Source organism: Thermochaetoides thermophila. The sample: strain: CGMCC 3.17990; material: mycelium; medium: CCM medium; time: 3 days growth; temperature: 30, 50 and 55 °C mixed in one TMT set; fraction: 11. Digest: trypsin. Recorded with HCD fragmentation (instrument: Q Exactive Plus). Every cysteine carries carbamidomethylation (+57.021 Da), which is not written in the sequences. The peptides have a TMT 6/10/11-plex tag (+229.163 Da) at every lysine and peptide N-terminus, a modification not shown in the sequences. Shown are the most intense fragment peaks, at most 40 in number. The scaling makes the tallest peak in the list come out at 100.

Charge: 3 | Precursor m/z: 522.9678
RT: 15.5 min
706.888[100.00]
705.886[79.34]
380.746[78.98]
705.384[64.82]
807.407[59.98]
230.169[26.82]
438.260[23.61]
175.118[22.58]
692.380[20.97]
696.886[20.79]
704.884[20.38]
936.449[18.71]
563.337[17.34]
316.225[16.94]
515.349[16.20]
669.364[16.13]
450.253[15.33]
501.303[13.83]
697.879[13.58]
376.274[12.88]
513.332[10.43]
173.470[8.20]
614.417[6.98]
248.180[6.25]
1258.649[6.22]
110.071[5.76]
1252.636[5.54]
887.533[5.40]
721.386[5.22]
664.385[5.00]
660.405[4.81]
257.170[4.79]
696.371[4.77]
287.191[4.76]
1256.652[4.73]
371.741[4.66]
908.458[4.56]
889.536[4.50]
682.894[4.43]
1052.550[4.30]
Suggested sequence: GYLEDEVKR
Estimated confidence: confident
Formula: C64[13C]8H117N15[15N]2O21
Monoisotopic mass: 1565.8819 Da
Intensity explained: 47%
Bond coverage: 7 of 8
Organism: Chaetomium thermophilum
Assignments:
y1	175.118
whole tag	230.169
b1	287.191
y3^2	316.225
y4-H2O^2	371.741
y4^2	380.746
y5^2	438.260
b2	450.253
y2-NH3	515.349
b3	563.337
y3-NH3	614.417
a4	664.385
b4	692.380
b8^2	696.886
b5	807.407
a6	908.458
b6	936.449